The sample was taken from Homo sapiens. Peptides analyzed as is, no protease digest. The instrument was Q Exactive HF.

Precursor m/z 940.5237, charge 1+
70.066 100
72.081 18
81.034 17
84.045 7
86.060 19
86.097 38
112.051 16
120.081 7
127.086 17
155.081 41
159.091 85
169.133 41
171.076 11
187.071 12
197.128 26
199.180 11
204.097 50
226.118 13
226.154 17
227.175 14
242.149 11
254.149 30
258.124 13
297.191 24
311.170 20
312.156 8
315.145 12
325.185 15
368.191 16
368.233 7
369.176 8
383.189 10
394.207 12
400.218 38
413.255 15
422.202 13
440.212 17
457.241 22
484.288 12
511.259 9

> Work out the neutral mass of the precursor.
The calculation (m/z − 1.00728) × 1 returns 939.516 Da.

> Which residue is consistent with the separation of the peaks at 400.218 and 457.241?
Between the peaks lies a gap of 57.023, matching glycine (G), for which the residue mass is 57.021.

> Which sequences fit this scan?
LLWAGPVNA, probability 0.98

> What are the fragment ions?
y2 at 204.097; y4 at 400.218; y5 at 457.241; b2 at 227.175; b3 at 413.255; b4 at 484.288; y4-NH3 at 383.189; y5-NH3 at 440.212; a2 at 199.180; internal-GP-CO at 127.086; internal-GP at 155.081; internal-PV-CO at 169.133; internal-PV at 197.128; internal-AGP at 226.118; internal-GPV at 254.149; internal-WA at 258.124; internal-PVN at 311.170; internal-WAG at 315.145; internal-AGPV at 325.185; internal-GPVN at 368.191; P immonium at 70.066; V immonium at 72.081; L/I immonium at 86.097; W immonium at 159.091

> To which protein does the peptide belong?
T cell receptor beta variable 6-2 (TRBV6-2, A0A0J9YXY3), residues 13 to 21; the same sequence is also encoded elsewhere (other genes: 4).

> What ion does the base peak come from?
m/z 70.066 is P immonium: the immonium ion of proline.

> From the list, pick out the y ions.
y2, y4 and y5.